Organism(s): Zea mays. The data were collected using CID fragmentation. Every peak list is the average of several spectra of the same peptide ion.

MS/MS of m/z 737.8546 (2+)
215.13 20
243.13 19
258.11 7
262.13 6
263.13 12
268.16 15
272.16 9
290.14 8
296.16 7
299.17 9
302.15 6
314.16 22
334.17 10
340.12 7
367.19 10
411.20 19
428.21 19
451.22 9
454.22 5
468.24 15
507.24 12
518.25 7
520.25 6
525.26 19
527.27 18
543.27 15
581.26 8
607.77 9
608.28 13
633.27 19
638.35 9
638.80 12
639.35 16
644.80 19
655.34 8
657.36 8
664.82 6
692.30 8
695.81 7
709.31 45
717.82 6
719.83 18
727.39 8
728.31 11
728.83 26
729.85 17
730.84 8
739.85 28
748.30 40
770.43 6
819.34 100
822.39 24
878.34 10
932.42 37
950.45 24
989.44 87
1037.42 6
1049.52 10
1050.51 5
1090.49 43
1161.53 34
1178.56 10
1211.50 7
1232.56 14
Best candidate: ELAATGLADDIDDR
Reliability: near certain
Mods: none; Elemental formula: C60H99N17O26; Calculated monoisotopic mass: 1473.6947 Da; Intensity explained: 56%; Backbone bonds with an ion: 10 of 13; Order not fixed by the main ion series: E1-L2, I11-D12, D13-R14
Labelled peaks: a2 (215.13); b2 (243.13); TGL internal (272.16); y2 (290.14); b3-H2O (296.16); b3 (314.16); b4-H2O (367.19); b5-H2O (468.24); y4 (518.25); b6-H2O (525.26); b6 (543.27); y11^2 (581.26); y12-H2O^2 (607.77); y12-NH3^2 (608.28); y5 (633.27); b7-H2O (638.35); y13-NH3^2 (664.82); b8 (727.39); precursor-H2O^2 (728.83); y6 (748.30); y7 (819.34); y8 (932.42); y9 (989.44); y10 (1090.49); y11 (1161.53); y12 (1232.56)